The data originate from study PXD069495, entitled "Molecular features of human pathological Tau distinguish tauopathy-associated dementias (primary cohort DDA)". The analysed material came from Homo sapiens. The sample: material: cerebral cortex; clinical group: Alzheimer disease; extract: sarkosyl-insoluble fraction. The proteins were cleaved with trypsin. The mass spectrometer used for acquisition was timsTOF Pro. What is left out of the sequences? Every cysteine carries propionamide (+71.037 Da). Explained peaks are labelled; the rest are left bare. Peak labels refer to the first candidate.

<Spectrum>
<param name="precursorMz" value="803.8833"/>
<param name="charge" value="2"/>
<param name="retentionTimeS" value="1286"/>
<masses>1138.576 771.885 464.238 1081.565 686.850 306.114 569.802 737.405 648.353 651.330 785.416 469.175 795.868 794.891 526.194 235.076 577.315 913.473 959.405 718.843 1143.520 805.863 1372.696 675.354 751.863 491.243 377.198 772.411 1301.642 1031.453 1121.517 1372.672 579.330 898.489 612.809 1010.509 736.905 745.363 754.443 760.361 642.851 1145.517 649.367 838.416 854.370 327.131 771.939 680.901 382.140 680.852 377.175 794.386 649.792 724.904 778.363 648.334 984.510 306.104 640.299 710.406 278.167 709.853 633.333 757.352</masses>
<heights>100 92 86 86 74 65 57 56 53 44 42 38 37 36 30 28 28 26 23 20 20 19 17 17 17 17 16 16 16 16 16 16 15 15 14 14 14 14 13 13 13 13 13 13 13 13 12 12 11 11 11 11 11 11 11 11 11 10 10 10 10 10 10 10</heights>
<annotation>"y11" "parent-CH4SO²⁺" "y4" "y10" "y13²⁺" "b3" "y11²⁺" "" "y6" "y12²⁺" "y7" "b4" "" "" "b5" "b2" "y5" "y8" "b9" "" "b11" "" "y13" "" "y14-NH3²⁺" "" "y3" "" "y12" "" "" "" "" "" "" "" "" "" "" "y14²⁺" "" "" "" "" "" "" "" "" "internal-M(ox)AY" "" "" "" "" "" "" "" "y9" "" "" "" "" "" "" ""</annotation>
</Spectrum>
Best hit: SM(ox)AYGPAQHAISTEK
Match confidence: high, 99%
Modifications: oxidation on M2
Matched intensity: 62%
Source protein: 14 kDa phosphohistidine phosphatase (PHPT1, Q9NRX4)
Residues: 94-108
Measured neutral mass: 1605.752 Da